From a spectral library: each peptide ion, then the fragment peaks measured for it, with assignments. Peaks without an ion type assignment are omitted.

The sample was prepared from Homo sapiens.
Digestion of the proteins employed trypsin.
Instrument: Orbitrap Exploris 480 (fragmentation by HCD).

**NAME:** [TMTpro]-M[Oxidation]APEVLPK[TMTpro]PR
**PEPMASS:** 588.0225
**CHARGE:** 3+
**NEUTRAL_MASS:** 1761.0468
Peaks
> {112.0871, 16} <immonium R-NH3>
> {158.0926, 18} <y1-NH3>
> {175.1191, 64} <y1>
> {255.1452, 28} <y2-NH3>
> {272.1717, 35} <y2>
> {305.2146, 100} <intact tag>
> {459.2891, 25} <b2-CH4SO>
> {523.2875, 16} <b2>
> {566.6891, 18} <precursor-CH4SO+++>
> {620.3909, 29} <y8++>
> {685.3839, 24} <b4-CH4SO>
> {784.4482, 16} <b5-CH4SO>
> {784.5048, 16} <y4-NH3>
> {801.5272, 52} <y4>
> {914.6123, 15} <y5>
> {1239.7754, 66} <y8>
END
P(correct): 99%